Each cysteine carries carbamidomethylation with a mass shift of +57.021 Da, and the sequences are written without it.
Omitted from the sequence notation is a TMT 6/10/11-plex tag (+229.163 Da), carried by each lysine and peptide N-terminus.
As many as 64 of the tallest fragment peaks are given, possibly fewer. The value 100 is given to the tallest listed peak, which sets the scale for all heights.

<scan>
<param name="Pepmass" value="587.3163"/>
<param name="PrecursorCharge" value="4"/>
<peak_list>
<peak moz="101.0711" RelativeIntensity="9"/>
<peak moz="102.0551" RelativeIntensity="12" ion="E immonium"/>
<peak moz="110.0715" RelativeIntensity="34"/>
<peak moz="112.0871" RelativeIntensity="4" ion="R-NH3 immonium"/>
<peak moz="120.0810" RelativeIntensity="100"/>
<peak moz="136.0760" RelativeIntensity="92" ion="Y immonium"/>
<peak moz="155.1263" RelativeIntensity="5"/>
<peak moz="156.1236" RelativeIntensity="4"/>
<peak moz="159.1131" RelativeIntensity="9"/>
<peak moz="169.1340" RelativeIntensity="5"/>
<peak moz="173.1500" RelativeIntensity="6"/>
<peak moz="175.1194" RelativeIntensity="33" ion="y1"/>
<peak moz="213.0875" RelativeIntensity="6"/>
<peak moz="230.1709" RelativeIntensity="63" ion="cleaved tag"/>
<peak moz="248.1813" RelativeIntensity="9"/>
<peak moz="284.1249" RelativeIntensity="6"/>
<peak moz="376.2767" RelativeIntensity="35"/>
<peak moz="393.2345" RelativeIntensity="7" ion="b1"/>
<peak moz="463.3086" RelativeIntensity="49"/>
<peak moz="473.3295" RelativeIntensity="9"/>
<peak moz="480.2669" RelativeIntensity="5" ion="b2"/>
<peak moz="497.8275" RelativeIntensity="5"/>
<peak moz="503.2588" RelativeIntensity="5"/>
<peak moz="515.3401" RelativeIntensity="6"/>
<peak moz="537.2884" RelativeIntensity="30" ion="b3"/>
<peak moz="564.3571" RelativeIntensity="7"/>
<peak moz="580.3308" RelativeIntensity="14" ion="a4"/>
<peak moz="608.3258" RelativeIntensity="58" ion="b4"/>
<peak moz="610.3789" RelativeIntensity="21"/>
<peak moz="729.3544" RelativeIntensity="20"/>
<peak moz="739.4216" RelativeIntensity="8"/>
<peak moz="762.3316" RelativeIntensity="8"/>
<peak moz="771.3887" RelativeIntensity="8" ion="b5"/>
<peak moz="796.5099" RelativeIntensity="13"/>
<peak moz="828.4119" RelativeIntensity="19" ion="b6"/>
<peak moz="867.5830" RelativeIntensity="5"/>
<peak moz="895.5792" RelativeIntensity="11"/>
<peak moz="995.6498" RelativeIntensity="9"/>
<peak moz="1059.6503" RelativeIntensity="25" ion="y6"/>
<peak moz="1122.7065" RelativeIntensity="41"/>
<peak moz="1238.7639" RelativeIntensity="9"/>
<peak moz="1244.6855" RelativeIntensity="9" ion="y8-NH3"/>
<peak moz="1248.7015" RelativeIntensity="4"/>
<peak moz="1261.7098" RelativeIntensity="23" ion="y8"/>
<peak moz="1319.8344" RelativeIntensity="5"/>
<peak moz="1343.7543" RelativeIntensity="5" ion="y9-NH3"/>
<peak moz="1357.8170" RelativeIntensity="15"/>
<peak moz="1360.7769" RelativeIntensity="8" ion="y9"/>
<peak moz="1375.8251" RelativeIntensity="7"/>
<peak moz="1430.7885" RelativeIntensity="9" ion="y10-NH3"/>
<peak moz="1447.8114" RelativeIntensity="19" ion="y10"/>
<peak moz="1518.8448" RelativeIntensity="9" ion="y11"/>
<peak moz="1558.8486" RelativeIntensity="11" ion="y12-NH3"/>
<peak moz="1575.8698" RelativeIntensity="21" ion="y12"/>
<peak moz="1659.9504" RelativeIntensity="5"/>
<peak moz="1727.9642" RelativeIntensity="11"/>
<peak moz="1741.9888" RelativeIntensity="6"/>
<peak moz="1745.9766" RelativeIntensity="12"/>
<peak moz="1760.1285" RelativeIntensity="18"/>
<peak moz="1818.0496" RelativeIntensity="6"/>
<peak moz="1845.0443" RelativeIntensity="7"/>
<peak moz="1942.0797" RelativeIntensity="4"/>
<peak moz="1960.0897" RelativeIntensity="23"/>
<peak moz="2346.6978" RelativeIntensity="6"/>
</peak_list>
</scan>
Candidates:
1. YSGAYGASVSDEELKRR (prob. 0.99)
Mods: only the fixed ones
Molecular formula: C96[13C]8H166N26[15N]2O33
Theoretical neutral mass: 2345.2381 Da
Error: -0.9 ppm
Share of listed intensity explained: 46%
Bonds covered: 11 of 16
Protein match: MICOS complex subunit MIC19 (CHCHD3, Q9NX63)
Measured neutral mass: 2345.236 Da

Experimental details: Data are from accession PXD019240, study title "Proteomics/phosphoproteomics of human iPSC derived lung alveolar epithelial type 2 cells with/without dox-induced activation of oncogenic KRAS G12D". Derived from Homo sapiens. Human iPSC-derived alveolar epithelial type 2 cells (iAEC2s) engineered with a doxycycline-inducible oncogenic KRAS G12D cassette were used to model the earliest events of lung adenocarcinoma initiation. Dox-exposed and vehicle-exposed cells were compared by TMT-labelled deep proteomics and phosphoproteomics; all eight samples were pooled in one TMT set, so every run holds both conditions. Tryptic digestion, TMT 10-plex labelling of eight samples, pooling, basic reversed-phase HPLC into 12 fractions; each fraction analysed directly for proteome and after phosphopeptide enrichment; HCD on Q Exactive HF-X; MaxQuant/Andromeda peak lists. Sample conditions: strain: iPSC line with NKX2-1 GFP and SFTPC tdTomato reporters; material: iPSC-derived alveolar epithelial type 2 cells; genotype: doxycycline-inducible KRAS G12D in AAVS1; extract: whole proteome; tmt mix: doxycycline vs vehicle. Digestion protease: trypsin. Which instrument? Q Exactive HF-X. The peak lists were processed by MaxQuant, which moves fragments of known charge to their 1+ m/z.